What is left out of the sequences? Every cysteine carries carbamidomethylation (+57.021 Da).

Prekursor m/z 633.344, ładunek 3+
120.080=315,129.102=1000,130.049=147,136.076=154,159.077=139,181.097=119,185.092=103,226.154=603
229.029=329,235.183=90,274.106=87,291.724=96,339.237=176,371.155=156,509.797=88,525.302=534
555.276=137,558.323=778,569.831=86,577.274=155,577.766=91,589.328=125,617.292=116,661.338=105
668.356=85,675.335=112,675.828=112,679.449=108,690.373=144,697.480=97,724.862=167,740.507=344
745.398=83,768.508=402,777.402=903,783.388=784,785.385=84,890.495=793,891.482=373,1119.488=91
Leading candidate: [Acetyl]-SEPKAIDPKLSTTDRVV - 0.99
Theoretical neutral mass: 1897.0157 Da
Share of listed intensity explained: 45%
From protein: Protein phosphatase 3 catalytic subunit alpha (PPP3CA, Q08209)
Residues: 2-18
Protein's organism: Homo sapiens
Measured neutral mass: 1897.010 Da
Assigned peaks: 589.328: y5, 690.373: y6 +T, 777.402: y7 +S, 890.495: y8 +L, 509.797: y9^2+ +K, 558.323: y10^2+ +P, 130.049: b1 +[Acetyl]-S, 555.276: b5, 668.356: b6 +I, 783.388: b7 +D, 339.237: PKL internal, 525.302: PKAID internal

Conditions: Organism(s): Homo sapiens. The sample: material: frontal cortex; clinical group: Alzheimer's disease. Protein cleavage by Lys-N. Instrument used: Orbitrap Eclipse. Fragmentation used: HCD.